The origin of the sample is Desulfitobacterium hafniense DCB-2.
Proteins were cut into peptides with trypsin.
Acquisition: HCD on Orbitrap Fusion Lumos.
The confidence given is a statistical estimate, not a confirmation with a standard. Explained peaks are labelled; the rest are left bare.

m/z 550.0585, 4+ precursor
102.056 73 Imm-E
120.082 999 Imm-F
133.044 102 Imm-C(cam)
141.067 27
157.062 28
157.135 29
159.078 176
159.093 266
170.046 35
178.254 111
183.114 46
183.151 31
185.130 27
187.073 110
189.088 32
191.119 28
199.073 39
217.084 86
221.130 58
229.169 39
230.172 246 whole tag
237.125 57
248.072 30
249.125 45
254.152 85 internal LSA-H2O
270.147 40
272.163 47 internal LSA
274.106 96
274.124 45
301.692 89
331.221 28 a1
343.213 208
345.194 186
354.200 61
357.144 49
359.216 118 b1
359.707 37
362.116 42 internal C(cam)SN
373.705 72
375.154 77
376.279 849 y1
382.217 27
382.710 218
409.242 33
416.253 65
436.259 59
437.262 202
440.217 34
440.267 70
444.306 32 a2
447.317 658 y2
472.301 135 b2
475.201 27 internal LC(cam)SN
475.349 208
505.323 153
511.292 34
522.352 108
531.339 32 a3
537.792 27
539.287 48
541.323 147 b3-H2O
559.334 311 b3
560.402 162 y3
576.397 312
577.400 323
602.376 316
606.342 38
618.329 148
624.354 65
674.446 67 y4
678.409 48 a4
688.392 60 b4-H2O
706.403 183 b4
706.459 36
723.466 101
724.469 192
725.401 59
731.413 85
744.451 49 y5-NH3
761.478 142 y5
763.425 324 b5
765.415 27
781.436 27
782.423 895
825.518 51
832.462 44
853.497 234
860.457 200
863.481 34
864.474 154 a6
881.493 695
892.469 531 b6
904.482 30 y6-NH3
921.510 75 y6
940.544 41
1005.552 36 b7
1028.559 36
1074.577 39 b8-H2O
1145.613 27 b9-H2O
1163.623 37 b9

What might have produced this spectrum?
1. (tmt)-ELSFGELSALC(cam)SNLAK(tmt) - confident, 99%

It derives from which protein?
Rubredoxin-type Fe(Cys)4 protein (Dhaf_2234, B8FSQ6), residues 74 to 89.